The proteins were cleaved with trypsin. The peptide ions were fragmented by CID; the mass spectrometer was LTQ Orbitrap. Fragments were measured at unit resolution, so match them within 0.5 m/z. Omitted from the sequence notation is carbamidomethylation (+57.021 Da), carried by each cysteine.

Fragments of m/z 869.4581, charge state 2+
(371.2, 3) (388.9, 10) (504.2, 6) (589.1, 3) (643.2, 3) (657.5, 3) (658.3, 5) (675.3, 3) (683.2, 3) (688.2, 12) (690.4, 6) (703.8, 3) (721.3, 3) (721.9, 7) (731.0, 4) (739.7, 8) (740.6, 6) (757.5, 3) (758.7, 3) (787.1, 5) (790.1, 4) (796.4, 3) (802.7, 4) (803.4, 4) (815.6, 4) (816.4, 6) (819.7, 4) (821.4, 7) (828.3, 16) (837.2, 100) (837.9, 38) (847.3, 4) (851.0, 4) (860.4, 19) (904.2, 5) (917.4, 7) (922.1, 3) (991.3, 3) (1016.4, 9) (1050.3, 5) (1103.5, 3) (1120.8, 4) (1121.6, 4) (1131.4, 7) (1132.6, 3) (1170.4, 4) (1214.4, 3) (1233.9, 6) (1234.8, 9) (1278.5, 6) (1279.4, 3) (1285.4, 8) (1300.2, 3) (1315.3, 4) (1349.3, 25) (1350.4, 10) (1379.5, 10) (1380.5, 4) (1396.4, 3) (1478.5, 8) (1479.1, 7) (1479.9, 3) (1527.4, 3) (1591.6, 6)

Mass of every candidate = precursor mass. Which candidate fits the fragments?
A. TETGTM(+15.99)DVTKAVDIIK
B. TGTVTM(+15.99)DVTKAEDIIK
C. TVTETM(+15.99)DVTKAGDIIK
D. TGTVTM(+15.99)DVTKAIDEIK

Select D (TGTVTM(+15.99)DVTKAIDEIK).

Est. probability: 0.99
Identified fragments: 371.2: y3-H2O | 388.9: y3 | 504.2: y4 | 589.1: b6-H2O | 688.2: y6 | 690.4: y12²⁺ | 739.7: y13²⁺ or b14²⁺ | 816.4: y7 | 860.4: precursor-H2O²⁺ | 904.2: b9-H2O | 917.4: y8 | 922.1: b9 | 1016.4: y9 | 1050.3: b10 | 1103.5: b11-H2O | 1131.4: y10 | 1132.6: y10 iso1 | 1278.5: y11 | 1279.4: y11 iso1 | 1349.3: b13 | 1350.4: b13 iso1 | 1379.5: y12 | 1380.5: y12 iso1 | 1591.6: b15